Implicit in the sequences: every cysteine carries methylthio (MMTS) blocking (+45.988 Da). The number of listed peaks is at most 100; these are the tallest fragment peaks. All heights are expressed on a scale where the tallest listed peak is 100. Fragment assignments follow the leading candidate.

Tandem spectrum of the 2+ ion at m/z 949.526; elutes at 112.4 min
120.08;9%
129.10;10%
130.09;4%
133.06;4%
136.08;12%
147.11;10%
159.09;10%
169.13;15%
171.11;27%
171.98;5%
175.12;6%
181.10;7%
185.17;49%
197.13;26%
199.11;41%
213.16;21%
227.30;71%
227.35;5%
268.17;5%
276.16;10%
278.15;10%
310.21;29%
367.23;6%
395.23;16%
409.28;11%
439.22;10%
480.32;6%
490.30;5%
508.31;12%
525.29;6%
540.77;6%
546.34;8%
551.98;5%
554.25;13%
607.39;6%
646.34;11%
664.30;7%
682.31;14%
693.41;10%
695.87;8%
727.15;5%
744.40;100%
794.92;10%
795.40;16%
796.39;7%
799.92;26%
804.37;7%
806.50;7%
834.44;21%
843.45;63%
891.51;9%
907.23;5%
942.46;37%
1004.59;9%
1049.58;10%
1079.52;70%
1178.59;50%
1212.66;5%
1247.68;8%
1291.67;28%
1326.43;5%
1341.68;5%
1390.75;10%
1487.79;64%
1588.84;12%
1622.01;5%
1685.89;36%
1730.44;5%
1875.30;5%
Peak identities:
imm F 120.08
y1-H2O 129.10
y1-NH3 130.09
imm Y 136.08
y1 147.11
internal-PV-CO 169.13
internal-PT-CO 171.11
internal-PT-H2O 181.10
a2 185.17
internal-PV 197.13
internal-PT 199.11
b2 213.16
y2 276.16
b3 310.21
internal-PTPV 395.23
internal-PVIV 409.28
y3 439.22
a5 480.32
b5-H2O 490.30
b5 508.31
internal-PVIVH 546.34
y4 554.25
b6 607.39
y10^2+ 646.34
y5-H2O 664.30
y5 682.31
internal-PVIVHF 693.41
y11^2+ 695.87
y12^2+ 744.40
y13^2+ 794.92
y6 795.40
y14-H2O^2+ 834.44
y14^2+ 843.45
y7 942.46
y8 1079.52
y9 1178.59
y10 1291.67
y11 1390.75
y12 1487.79
y13 1588.84
y14 1685.89
Matches:
- VIPTPVIVHFIQDYEK: almost certain
Modifications: none
Calculated monoisotopic mass: 1897.0349 Da
Share of listed intensity explained: 78%
Peptide ends: one end was not made by the enzyme

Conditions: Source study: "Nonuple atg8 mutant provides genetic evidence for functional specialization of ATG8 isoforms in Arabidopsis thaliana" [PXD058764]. Sample source (organism): Arabidopsis thaliana. Recorded for this sample: strain: Col-0; material: seedlings, 7-day-old; extract: streptavidin pull-down of biotinylated proteins, on-bead trypsin digest. Digestion: trypsin. How were the spectra acquired? On Orbitrap Exploris 480, using HCD.